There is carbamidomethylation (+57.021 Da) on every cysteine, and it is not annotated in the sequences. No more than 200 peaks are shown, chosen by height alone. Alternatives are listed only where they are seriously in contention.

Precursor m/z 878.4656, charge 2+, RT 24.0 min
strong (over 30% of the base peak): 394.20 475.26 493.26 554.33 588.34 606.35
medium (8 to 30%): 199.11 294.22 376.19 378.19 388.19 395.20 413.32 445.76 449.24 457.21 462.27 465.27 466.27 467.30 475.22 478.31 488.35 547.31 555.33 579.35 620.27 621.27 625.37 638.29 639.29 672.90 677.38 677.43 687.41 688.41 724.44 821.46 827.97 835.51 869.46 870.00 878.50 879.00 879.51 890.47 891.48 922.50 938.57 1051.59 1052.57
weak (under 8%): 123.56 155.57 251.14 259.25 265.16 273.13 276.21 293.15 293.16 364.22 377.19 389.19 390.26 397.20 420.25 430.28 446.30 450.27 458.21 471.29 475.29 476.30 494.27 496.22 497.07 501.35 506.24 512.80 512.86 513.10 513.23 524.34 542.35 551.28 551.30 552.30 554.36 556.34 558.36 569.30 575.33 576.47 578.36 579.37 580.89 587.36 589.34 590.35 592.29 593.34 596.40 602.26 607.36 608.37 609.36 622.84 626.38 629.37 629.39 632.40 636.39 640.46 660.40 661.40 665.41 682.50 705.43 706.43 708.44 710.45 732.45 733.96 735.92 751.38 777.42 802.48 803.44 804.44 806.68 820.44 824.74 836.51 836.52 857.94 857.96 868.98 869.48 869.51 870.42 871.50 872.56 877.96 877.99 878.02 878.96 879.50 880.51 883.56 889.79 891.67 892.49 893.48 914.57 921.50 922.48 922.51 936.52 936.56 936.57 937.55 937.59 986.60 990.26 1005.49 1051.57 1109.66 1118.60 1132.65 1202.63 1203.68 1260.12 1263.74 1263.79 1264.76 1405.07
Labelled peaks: 394.20 b3, 475.26 b4-H2O, 606.35 b5, 554.33 y4, 588.34 b5-H2O, 493.26 b4, 376.19 b3-H2O, 1051.59 y9, 835.51 y7, 457.21 y3, 625.37 y5, 869.46 p-H2O 2+, 688.41 b6-NH3, 294.22 y2, 395.20 b3 isotope, 465.27 a4, 677.38 a6, 687.41 b6-H2O, 1052.57 y9 isotope, 836.51 y7 isotope, 293.16 b2, 1263.74 y11, 578.36 a5, 626.38 y5 isotope, 820.44 b7, 936.52 y8, 1132.65 y10-H2O, 705.43 b6, 1202.63 b11, 921.50 b8, 922.48 b8 isotope, 802.48 b7-H2O, 494.27 b4 isotope, 265.16 a2
Possible peptides: {"YETVLVDTPLAPYFK": 0.99}
Modified residues: none
Formula: C85H126N16O24
Bonds covered: 11 of 14
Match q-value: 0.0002
Protein: V-type proton ATPase subunit d (VMA6, P32366)
Precursor neutral mass: 1754.917 Da
Cleavage: one end was not made by the enzyme
Order taken from the database: Y1-E2, P9-L10, F14-K15

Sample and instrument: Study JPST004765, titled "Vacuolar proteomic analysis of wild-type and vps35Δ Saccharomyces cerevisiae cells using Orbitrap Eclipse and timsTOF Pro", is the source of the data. Species sampled: Saccharomyces cerevisiae. Sample details: strain: BY4741; material: isolated vacuoles; genotype: wild type; time: stationary phase. The enzyme used for digestion was trypsin. Fragment masses are of low resolution, good to about 0.5 m/z.